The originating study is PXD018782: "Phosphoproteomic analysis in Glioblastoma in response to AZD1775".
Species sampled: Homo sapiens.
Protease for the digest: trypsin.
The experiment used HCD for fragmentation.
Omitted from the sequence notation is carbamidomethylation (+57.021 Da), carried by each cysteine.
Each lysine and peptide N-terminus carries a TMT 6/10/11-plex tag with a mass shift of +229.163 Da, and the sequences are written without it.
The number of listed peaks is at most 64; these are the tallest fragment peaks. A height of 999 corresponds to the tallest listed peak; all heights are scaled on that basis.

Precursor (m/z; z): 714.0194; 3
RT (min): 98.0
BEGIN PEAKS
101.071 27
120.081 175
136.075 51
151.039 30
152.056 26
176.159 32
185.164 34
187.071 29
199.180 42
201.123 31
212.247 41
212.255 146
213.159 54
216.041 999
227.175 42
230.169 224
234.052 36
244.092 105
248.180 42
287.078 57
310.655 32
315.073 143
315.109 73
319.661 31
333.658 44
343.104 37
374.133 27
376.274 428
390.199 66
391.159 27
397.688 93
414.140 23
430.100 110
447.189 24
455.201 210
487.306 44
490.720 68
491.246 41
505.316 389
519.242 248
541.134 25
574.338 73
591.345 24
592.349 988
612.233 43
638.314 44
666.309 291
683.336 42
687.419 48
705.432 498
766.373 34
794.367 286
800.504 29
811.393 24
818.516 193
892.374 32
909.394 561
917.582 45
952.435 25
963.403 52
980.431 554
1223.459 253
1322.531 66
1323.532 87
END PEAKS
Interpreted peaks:
  101.07 imm. Q
  120.08 imm. F
  136.08 imm. Y
  185.16 int VL-CO
  187.07 int DA
  199.18 int LL-CO
  201.12 int LS
  213.16 int VL
  216.04 imm. Y(ph)
  227.18 int LL
  230.17 intact tag
  244.09 int QD
  287.08 int AY(ph)-CO
  315.07 int AY(ph)
  315.11 int Y(ph)V-CO
  343.10 int Y(ph)V
  376.27 y1
  390.20 b1
  391.16 int FQD
  414.14 int AY(ph)V
  430.10 int DAY(ph)
  487.31 y2-H2O
  491.25 a2
  505.32 y2
  519.24 b2
  574.34 y3-H2O
  592.35 y3
  638.31 a3
  666.31 b3
  687.42 y4-H2O
  705.43 y4
  766.37 a4
  794.37 b4
  800.50 y5-H2O
  818.52 y5
  892.37 b5-NH3
  909.39 b5
  917.58 y6
  952.44 a6
  963.40 b6-NH3
  980.43 b6
  1223.46 b7
  1322.53 b8
  1323.53 b8 iso1
Assignment: CEFQDAY(ph)VLLSEK [99%]
Formula: C87[13C]8H149N18[15N]2O31PS; Theoretical neutral mass: 2139.0365 Da; Error: -0.1 ppm; Matched intensity: 88%; Bond coverage: 12 of 12; Protein match: 60 kDa heat shock protein, mitochondrial (HSPD1, P10809); Position in protein: 237-249; Species: Homo sapiens